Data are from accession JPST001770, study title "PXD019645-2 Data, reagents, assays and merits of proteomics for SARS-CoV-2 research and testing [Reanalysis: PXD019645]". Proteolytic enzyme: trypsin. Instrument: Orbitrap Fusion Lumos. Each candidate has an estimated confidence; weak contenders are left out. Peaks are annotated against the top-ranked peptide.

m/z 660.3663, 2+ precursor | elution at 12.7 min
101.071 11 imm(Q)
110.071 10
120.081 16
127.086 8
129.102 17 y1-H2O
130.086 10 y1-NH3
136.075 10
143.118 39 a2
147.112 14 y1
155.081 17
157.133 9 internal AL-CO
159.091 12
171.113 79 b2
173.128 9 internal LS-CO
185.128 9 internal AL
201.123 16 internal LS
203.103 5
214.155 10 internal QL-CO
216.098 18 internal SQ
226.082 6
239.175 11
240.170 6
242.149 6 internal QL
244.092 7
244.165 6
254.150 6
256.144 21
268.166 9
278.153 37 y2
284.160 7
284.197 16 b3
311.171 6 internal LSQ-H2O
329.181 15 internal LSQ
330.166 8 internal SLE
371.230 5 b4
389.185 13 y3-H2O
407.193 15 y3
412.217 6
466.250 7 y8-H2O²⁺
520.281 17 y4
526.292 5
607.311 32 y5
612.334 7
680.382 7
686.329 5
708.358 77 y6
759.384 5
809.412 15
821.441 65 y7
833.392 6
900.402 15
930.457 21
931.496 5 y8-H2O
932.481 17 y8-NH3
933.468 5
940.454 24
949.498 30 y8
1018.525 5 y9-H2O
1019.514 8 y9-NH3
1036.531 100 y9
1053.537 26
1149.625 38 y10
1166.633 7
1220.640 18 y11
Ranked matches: {"VALSQLTSLEMK": "99%"}
PTMs: none | Elemental formula: C57H102N14O19S | Calculated mass: 1318.7166 Da | Precursor error: +1.1 ppm | Backbone bonds with an ion: 11 of 11 | Neutral mass: 1318.718 Da | Order not shown by the fragments: none